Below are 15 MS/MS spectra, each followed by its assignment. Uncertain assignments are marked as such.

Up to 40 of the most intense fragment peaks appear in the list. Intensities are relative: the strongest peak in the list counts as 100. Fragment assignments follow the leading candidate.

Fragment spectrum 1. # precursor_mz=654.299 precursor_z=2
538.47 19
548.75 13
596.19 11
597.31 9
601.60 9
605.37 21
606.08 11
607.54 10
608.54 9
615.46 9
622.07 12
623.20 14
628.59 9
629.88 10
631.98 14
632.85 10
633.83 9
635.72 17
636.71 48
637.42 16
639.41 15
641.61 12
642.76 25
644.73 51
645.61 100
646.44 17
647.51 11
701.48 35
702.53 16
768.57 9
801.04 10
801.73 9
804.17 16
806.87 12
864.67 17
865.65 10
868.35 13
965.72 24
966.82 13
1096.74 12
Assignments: nothing assigned
Suggested sequence: unassigned

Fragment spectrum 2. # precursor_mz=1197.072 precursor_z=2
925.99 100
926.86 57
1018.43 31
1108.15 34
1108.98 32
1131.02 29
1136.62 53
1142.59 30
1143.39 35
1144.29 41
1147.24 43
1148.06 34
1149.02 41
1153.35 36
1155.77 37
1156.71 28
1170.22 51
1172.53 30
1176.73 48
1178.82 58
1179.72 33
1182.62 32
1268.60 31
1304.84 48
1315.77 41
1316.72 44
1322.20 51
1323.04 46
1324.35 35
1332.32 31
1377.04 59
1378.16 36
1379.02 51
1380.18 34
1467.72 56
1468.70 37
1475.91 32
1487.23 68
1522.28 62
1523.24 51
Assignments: 1149.02 [y10]; 1377.04 [y12]; 1378.16 [y12 iso1]; 1475.91 [y13]; 1487.23 [b15]
Suggested sequence: LANAQDFASVVEALGYTSMDYK
Reliability: 0.25
Lower-ranked matches: n/a

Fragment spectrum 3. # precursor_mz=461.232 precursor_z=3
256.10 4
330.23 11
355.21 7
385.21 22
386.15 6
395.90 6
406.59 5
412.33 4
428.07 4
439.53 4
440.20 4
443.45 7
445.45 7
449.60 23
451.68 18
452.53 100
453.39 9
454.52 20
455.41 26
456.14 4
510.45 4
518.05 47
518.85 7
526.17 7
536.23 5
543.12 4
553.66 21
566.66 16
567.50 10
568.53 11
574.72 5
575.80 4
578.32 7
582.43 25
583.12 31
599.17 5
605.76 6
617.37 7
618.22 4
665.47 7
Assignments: 455.41 [parent-H2O+++]; 518.05 [y9++]; 553.66 [y10++]
Suggested sequence: FKAETEAEVMAR
Reliability: 0.40
Lower-ranked matches: n/a

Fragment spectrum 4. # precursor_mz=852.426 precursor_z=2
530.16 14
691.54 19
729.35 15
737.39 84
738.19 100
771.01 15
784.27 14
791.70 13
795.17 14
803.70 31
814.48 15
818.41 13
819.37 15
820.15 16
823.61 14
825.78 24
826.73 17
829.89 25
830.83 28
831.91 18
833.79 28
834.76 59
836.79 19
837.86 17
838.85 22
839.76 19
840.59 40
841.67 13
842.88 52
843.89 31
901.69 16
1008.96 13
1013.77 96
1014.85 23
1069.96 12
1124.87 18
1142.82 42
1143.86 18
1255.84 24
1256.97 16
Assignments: 691.54 [b6]; 803.70 [y7]; 901.69 [b8]; 1013.77 [y9]; 1014.85 [y9 iso1]; 1142.82 [y10]; 1143.86 [y10 iso1]; 1255.84 [y11]; 1256.97 [y11 iso1]
Suggested sequence: VEGYIEPLPEDSEVK
Reliability: 0.50
Lower-ranked matches: n/a

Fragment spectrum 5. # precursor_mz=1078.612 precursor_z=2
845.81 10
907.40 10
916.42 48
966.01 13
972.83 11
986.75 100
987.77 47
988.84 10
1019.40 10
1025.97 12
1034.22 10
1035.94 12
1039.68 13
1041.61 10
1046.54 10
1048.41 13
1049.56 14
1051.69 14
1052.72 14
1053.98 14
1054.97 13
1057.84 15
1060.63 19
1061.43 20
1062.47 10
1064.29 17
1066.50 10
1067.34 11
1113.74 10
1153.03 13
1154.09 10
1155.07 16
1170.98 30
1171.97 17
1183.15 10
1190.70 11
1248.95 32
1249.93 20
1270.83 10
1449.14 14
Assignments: 916.42 [y17++]; 966.01 [y18++]; 986.75 [y9]; 987.77 [y9 iso1]; 1153.03 [b11-H2O]; 1154.09 [b11-H2O iso1]; 1170.98 [b11]; 1171.97 [b11 iso1]; 1248.95 [y11]; 1449.14 [y13]
Suggested sequence: LLVPLTASLYVPGTLQDVEK
Reliability: 0.55
Lower-ranked matches: n/a

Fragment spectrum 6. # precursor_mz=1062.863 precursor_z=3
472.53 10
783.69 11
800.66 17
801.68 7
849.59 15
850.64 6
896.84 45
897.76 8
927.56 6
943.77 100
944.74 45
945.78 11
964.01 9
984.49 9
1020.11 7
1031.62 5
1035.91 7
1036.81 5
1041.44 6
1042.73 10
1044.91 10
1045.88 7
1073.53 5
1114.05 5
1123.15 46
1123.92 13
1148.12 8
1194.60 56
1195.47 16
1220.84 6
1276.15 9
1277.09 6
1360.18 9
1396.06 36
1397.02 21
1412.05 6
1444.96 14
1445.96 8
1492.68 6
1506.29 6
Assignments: 472.53 [y9++]; 783.69 [b8-NH3]; 800.66 [b8]; 801.68 [b8 iso1]; 896.84 [y17++]; 943.77 [y9]; 944.74 [y9 iso1]; 1035.91 [b11-H2O]; 1042.73 [y10]
Suggested sequence: VIANAPAYPGVENVPGDAM(ox)DFVPPGDGIFLK
Reliability: 0.60
Lower-ranked matches: n/a

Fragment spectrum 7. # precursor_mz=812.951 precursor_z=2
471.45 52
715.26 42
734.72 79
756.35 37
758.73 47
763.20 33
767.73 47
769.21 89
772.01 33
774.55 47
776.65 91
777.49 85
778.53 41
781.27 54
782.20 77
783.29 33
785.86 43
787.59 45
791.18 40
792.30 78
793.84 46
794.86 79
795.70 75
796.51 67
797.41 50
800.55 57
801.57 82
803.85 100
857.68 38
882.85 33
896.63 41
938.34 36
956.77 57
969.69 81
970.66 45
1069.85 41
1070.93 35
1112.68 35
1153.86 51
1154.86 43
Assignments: nothing assigned
Suggested sequence: unassigned

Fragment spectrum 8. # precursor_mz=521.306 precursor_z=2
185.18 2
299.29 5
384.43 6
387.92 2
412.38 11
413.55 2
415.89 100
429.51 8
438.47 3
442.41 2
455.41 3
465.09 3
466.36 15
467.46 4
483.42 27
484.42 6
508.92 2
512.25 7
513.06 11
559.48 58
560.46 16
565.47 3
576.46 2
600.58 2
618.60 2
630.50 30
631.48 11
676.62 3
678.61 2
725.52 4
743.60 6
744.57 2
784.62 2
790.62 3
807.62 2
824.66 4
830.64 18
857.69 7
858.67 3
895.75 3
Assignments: 185.18 [b2]; 299.29 [b3]; 384.43 [a4]; 412.38 [b4]; 413.55 [b4 iso1]; 429.51 [y8++]; 455.41 [a5]; 465.09 [y9++]; 466.36 [b5-NH3]; 467.46 [b5-NH3 iso1]; 483.42 [b5]; 484.42 [b5 iso1]; 559.48 [y5]; 560.46 [y5 iso1]; 630.50 [y6]; 631.48 [y6 iso1]; 676.62 [b7-NH3]; 725.52 [y7-H2O]; 743.60 [y7]; 744.57 [y7 iso1]; 857.69 [y8]; 858.67 [y8 iso1]
Suggested sequence: LANLAPLSSR
Reliability: 0.90
Lower-ranked matches: n/a
Bond coverage: 5 of 9; Order not shown by the fragments: P6-R10

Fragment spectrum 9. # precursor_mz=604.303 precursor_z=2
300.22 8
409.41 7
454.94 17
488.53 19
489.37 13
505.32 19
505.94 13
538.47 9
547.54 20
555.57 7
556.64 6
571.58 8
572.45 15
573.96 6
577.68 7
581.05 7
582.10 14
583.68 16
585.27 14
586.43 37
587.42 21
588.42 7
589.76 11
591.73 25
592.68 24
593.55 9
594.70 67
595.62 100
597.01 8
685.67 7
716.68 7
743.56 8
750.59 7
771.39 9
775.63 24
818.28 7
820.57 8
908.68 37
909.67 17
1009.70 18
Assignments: nothing assigned
Suggested sequence: unassigned

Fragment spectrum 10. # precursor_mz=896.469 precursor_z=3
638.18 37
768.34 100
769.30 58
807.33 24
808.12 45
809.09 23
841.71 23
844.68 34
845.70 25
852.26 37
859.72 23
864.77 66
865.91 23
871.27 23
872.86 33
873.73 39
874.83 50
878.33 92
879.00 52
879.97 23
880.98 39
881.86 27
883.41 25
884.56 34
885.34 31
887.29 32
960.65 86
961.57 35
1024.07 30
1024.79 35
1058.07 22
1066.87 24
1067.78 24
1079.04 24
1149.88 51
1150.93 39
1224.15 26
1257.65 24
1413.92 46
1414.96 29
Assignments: 808.12 [b15++]; 864.77 [b16++]; 873.73 [y8]; 960.65 [y9]; 961.57 [y9 iso1]; 1066.87 [y19++]
Suggested sequence: AAVNTVVLHPNQQELISGDQNGNIR
Reliability: 0.60
Lower-ranked matches: n/a

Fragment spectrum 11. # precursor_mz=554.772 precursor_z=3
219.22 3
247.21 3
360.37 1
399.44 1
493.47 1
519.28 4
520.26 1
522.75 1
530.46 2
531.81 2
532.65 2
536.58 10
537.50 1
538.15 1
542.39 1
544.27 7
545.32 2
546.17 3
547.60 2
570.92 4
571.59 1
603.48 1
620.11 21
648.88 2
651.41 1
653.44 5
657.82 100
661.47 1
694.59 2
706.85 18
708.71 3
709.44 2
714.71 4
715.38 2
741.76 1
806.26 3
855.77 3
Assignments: nothing assigned
Suggested sequence: not identified

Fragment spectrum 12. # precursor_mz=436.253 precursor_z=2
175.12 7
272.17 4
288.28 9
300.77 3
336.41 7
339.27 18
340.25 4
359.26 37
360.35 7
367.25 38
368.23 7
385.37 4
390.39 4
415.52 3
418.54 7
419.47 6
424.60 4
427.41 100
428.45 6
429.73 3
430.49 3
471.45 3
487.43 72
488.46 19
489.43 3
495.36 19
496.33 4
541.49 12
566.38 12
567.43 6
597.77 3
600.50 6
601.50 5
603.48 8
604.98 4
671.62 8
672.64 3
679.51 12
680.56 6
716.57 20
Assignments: 175.12 [y1]; 272.17 [b3]; 288.28 [y2]; 336.41 [y6++]; 359.26 [y3]; 360.35 [y3 iso1]; 367.25 [b4-H2O]; 368.23 [b4-H2O iso1]; 385.37 [b4]; 427.41 [parent-H2O++]; 487.43 [y4]; 488.46 [y4 iso1]; 495.36 [b5-H2O]; 566.38 [b6-H2O]; 600.50 [y5]; 671.62 [y6]; 672.64 [y6 iso1]; 679.51 [b7-H2O]
Suggested sequence: EAAIQALR
Reliability: 0.98
Lower-ranked matches: n/a
Bond coverage: 6 of 7; Order not shown by the fragments: E1-A2

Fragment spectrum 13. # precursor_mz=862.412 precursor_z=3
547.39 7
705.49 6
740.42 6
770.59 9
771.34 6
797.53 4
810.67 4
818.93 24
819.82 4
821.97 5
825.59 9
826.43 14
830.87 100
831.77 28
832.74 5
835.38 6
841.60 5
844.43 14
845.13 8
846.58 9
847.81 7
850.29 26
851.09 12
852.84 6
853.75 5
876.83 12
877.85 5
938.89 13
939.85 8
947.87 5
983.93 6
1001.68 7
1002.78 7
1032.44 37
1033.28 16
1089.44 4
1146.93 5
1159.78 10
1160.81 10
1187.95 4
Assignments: nothing assigned
Suggested sequence: unassigned

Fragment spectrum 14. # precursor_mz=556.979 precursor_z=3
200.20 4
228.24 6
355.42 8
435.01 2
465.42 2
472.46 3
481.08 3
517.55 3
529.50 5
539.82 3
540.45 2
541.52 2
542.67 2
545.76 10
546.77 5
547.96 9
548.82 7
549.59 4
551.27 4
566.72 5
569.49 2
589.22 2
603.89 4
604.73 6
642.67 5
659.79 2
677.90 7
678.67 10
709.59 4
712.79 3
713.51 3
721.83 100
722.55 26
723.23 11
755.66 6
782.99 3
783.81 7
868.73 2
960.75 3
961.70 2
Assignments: nothing assigned
Suggested sequence: unassigned

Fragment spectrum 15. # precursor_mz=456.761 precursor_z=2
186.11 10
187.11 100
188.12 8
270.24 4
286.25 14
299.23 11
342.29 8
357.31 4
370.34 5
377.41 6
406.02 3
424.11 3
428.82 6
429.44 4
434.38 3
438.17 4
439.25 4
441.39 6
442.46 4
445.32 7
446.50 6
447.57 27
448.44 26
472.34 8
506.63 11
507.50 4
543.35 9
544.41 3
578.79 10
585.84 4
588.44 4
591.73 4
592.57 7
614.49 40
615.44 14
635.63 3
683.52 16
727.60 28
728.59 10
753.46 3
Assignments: 186.11 [b2]; 299.23 [b3]; 342.29 [a4]; 357.31 [y3-H2O]; 370.34 [b4]; 441.39 [b5]; 472.34 [y4]; 543.35 [y5]; 544.41 [y5 iso1]; 614.49 [y6]; 615.44 [y6 iso1]; 727.60 [y7]; 728.59 [y7 iso1]
Suggested sequence: GQIAAPIDK
Reliability: 0.75
Lower-ranked matches: n/a

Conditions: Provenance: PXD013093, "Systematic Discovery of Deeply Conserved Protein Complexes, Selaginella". In terms of species, the sample is from Selaginella moellendorffii. The proteins had been digested by trypsin. Tandem mass spectra were obtained on Orbitrap Fusion Lumos. Fragment masses are of low resolution, good to about 0.5 m/z.